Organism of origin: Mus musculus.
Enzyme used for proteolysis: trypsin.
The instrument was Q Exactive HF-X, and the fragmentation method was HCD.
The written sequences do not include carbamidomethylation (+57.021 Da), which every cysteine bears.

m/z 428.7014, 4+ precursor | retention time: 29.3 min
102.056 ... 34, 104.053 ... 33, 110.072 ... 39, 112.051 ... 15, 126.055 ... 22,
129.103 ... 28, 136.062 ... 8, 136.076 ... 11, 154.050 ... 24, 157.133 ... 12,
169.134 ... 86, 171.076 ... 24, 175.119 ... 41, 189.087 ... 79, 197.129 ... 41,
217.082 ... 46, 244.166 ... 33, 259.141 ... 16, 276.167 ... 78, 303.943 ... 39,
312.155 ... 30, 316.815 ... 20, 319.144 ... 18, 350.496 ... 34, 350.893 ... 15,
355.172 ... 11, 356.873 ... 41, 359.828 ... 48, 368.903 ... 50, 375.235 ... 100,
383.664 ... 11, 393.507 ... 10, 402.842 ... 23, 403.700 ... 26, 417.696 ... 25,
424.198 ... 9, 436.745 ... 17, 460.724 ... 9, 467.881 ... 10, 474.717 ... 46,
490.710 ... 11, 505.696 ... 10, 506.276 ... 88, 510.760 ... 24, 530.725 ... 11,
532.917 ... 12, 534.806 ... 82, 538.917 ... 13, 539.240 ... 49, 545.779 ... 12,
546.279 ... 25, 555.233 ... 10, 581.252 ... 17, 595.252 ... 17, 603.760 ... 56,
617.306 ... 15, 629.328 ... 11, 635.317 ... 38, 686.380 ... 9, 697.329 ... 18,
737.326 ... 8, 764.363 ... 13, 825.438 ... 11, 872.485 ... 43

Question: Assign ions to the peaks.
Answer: 175.12 is y1 +R | 276.17 is y2 +T | 375.24 is y3 +V | 506.28 is y4 +M | 635.32 is y5 +E | 764.36 is y6 +E | 538.92 is y13 3+ | 197.13 is b2 +PV | 312.16 is b3 +D | 697.33 is b6 +NRD | 417.70 is b7 2+ +H | 474.72 is b8 2+ +N | 316.82 is b8 3+ | 539.24 is b9 2+ +E | 359.83 is b9 3+ | 603.76 is b10 2+ +E | 402.84 is b10 3+ | 259.14 is y2-NH3 | 617.31 is y5-H2O | 530.73 is b9-NH3 2+ | 595.25 is b10-NH3 2+ | 169.13 is a2 | 424.20 is precursor-H2O 4+ | 102.06 is imm E | 104.05 is imm M | 110.07 is imm H

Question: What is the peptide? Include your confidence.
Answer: PVDNRDHNEEMVTR
Confidence: 99%
Not ruled out: none in contention

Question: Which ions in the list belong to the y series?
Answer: y1, y2, y3, y4, y5, y6 and y13.